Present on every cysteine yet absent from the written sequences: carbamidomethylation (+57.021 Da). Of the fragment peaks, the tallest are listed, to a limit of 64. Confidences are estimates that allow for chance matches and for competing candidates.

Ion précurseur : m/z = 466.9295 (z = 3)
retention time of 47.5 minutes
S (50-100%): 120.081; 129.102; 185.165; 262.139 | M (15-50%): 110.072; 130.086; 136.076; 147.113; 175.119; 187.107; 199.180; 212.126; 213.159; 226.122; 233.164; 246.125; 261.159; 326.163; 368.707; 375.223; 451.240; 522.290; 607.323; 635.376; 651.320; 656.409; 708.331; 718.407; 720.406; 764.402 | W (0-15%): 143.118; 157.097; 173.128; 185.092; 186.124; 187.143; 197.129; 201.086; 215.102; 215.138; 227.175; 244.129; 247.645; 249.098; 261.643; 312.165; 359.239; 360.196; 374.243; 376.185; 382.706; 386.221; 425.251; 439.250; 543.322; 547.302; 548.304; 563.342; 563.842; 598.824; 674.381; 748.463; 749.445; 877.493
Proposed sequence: GKQHAEILFLDK (0.99)
Modifications: none
Chemical formula: C64H103N17O18
Theoretical neutral mass: 1397.7667 Da
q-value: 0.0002
Protein's organism: Mus musculus
Observed mass: 1397.767 Da
Order not shown by the fragments: G1-K2, Q3-H4
Assignments: y1-H2O 129.102, imm F 120.081, y2 262.139, y1 147.113, y4 522.290, int IL-CO 199.180, y1-NH3 130.086, y3 375.223, y5 635.376, b6^2+ 326.163, int LF-CO 233.164, b6 651.320, y10^2+ 607.323, b4^2+ 226.122, int LF 261.159, imm H 110.072, b4 451.240, b7 764.402, b7^2+ 382.706, b8 877.493, b5^2+ 261.643, y6 748.463, int IL 227.175, b8^2+ 439.250, b2 186.124, y10-NH3^2+ 598.824, int FLD 376.185, int AE 201.086, int ILF 374.243, y2-H2O 244.129

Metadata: The sample derives from Mus musculus. The sample: strain: E14 mouse embryonic stem cells; material: cell lysate; genotype: stable expression of human PADI4; extract: cyclic peptide pull-down. Digestion was done with trypsin. Precursors were fragmented using HCD; instrument: Q Exactive.